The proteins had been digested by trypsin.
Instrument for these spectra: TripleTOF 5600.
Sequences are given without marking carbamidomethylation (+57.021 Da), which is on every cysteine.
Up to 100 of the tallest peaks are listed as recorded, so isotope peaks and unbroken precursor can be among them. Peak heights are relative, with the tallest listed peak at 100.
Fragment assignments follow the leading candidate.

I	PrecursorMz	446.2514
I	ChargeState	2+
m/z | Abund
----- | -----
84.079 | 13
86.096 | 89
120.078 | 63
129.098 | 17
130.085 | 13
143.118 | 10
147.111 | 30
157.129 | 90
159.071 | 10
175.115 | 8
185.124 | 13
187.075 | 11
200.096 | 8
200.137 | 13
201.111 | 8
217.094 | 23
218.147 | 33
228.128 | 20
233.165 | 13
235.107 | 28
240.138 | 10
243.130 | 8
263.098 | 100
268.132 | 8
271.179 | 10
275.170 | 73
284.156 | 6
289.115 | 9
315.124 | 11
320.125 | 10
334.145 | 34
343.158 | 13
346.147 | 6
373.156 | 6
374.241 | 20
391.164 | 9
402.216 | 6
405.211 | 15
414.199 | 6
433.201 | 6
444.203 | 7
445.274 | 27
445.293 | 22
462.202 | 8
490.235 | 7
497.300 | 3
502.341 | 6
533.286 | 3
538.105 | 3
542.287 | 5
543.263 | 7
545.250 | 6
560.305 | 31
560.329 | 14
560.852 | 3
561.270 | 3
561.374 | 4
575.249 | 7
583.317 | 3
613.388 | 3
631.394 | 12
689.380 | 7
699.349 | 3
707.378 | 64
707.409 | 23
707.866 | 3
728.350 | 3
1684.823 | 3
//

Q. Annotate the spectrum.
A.
84.079: immonium K-NH3
86.096: immonium L/I
120.078: immonium F
130.085: y1-NH3
147.111: y1
200.137: y2-H2O
218.147: y2
275.170: y3
343.158: int. DAVG
374.241: y4
402.216: y8-NH3++
542.287: y6-H2O
560.305: y6
707.378: y7

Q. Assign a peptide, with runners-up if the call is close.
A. ALFDAVGAK, firm

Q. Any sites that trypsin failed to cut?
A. No, none.